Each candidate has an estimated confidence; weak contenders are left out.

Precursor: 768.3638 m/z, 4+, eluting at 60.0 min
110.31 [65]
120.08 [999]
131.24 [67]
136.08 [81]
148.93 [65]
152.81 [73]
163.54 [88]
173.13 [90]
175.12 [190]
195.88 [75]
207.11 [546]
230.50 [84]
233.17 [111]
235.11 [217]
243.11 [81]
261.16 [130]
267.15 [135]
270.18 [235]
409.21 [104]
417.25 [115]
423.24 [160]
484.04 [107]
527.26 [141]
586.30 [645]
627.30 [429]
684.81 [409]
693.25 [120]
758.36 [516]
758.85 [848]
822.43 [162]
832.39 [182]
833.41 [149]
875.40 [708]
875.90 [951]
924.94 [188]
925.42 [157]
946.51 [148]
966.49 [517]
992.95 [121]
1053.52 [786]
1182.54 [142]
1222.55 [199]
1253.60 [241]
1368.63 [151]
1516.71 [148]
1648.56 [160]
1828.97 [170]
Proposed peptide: VGIFLDM(ox)GMQNVSFFDAESGSHVYTFR
Match confidence: 0.60
Other candidates: VGIFLDMGM(ox)QNVSFFDAESGSHVYTFR, 0.40
The site of the modification is ambiguous.
Fragment assignments (top candidate): y1 (175.12), y3 (423.24), y4 (586.30), y6 (822.43), y8 (966.49), y9 (1053.52), y9++ (527.26), y10 (1182.54), y11 (1253.60), y11++ (627.30), y12 (1368.63), y12++ (684.81), y13++ (758.36), y15++ (875.40), y16++ (924.94), b3 (270.18), b4 (417.25), b11 (1222.55), internal-SF-CO (207.11), internal-IF-CO (233.17), internal-SF (235.11), internal-QN (243.11), internal-IF (261.16), imm(F) (120.08), imm(Y) (136.08), y15++ iso1 (875.90)

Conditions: Sample from Homo sapiens. Proteolysis: trypsin. Fragmentation: HCD.